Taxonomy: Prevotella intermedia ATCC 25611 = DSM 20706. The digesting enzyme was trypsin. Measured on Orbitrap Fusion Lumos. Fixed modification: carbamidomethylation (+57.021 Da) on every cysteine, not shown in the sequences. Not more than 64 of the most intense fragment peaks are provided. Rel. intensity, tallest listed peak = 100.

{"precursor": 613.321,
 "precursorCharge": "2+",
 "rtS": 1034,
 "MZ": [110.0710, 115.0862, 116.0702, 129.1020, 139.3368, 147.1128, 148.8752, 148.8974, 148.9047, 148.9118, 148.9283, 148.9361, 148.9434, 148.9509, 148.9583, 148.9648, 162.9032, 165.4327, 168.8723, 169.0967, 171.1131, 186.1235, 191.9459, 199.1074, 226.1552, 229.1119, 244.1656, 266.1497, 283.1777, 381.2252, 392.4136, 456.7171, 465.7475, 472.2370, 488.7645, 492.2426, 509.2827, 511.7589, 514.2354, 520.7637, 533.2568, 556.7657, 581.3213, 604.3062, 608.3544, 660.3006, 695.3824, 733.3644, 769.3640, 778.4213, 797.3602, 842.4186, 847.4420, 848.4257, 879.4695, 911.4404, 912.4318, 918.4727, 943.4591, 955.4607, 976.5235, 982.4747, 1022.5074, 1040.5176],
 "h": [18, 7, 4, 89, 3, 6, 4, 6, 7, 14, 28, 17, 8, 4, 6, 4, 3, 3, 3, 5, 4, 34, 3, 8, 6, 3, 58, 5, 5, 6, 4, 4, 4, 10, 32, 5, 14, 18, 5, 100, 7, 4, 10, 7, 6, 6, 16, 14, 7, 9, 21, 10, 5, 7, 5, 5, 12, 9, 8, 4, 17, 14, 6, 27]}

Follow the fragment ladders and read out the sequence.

Precursor at m/z 613.321 and 2+, hence neutral mass 1224.627 Da.

y-ion ladder, read starting at the C-terminus, from H2O plus a proton (19.018):
y1 147.1128: +128.0950 = K
y2 244.1656: +97.0528 = P
y3 381.2252: +137.0596 = H
y ion 509.2827: +128.0575 = possibly Q, or A + G (order not shown)
y ion 608.3544: +99.0717 = V
y ion 695.3824: +87.0280 = S
y ion 842.4186: +147.0362 = M(+15.99)
y ion 943.4591: +101.0405 = T
y ion 1040.5176: +97.0585 = P
From: last y ion; to: whole peptide (MH+); difference: 185.12 = possibly G + K (order not shown)

b-ion ladder, read starting at the N-terminus, from a single proton (1.007):
b2 186.1235: +185.1162 = possibly G + K (order not shown)
b3 283.1777: +97.0542 = P
b ion 982.4747: +699.2970 = a gap, left open
Gap between the last b ion and the whole peptide (MH+, less water): 225.15 = possibly K + P (order not shown)

So far the sequence reads [gap 185.1162]PTM(+15.99)SV[gap 128.0575]HPK, with masses in place of the unread parts.

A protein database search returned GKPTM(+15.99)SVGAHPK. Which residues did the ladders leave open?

GK weighs 185.116, for the gap of 185.1162.
GA weighs 128.059, for the gap of 128.0575.
The peptide's calculated mass is 1224.628 Da.

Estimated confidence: very high, 99%
Peak labels: 110.0710 = imm(H), 129.1020 = y1-H2O, 147.1128 = y1, 169.0967 = b2-NH3, 171.1131 = internal PT-CO, 186.1235 = b2, 199.1074 = internal PT, 226.1552 = y2-H2O, 244.1656 = y2, 266.1497 = b3-NH3, 283.1777 = b3, 381.2252 = y3, 472.2370 = y9 2+, 488.7645 = y10-CH4SO 2+, 509.2827 = y5, 511.7589 = y10-H2O 2+, 514.2354 = b5-NH3, 520.7637 = y10 2+, 581.3213 = precursor-CH4SO 2+, 608.3544 = y6, 695.3824 = y7, 778.4213 = y8-CH4SO, 842.4186 = y8, 879.4695 = y9-CH4SO, 918.4727 = b10-CH4SO, 943.4591 = y9, 976.5235 = y10-CH4SO, 982.4747 = b10, 1022.5074 = y10-H2O, 1040.5176 = y10